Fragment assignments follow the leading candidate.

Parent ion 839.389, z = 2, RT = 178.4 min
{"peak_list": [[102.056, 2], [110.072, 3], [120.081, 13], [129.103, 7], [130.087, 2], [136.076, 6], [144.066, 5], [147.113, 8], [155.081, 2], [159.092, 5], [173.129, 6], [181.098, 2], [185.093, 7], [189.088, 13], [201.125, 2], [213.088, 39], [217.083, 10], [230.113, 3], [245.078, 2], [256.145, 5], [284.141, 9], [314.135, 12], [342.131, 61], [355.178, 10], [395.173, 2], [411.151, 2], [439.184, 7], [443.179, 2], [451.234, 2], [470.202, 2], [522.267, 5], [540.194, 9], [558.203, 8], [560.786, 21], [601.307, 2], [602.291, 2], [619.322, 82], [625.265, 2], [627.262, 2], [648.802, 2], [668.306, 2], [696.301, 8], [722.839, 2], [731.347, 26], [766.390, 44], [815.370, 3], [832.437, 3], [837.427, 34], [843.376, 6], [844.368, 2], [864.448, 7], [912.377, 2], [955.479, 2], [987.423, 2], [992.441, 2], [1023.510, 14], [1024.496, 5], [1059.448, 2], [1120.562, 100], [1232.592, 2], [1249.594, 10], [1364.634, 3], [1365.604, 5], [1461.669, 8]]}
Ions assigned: 451.23 -> y3, 522.27 -> y4, 619.32 -> y5, 766.39 -> y6, 837.43 -> y7, 1023.51 -> y8, 1120.56 -> y9, 560.79 -> y9²⁺, 1249.59 -> y10, 1364.63 -> y11, 1461.67 -> y12, 731.35 -> y12²⁺, 217.08 -> b2, 314.14 -> b3, 558.20 -> b5, 912.38 -> b8, 1059.45 -> b9, 601.31 -> y5-H2O, 602.29 -> y5-NH3, 1232.59 -> y10-NH3, 722.84 -> y12-NH3²⁺, 411.15 -> b4-H2O, 540.19 -> b5-H2O, 189.09 -> a2, 185.09 -> internal PD-CO, 213.09 -> internal PD, 245.08 -> internal DE, 256.15 -> internal PW-CO, 284.14 -> internal PW, 342.13 -> internal PDE, 355.18 -> internal PWA, 439.18 -> internal PDEP, 443.18 -> internal TPDE, 625.27 -> internal PDEPW, 696.30 -> internal PDEPWA, 102.06 -> imm(E), 120.08 -> imm(F), 159.09 -> imm(W)
Ranked matches:
* DTPDEPWAFPAREF, 99%
Elemental formula: C78H104N18O24 | Calculated mass: 1676.7471 Da | Intensity explained: 86% | Bond coverage: 10 of 13 | Protein: Staphylococcal nuclease domain-containing protein 1 (SND1, Q7KZF4) | Location: 72-85 | Organism: Homo sapiens | Precursor neutral mass: 1676.763 Da | Order taken from the database: D1-T2, R12-F14

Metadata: In terms of species, the sample is from Homo sapiens. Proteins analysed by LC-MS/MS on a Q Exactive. Which fragmentation method? HCD.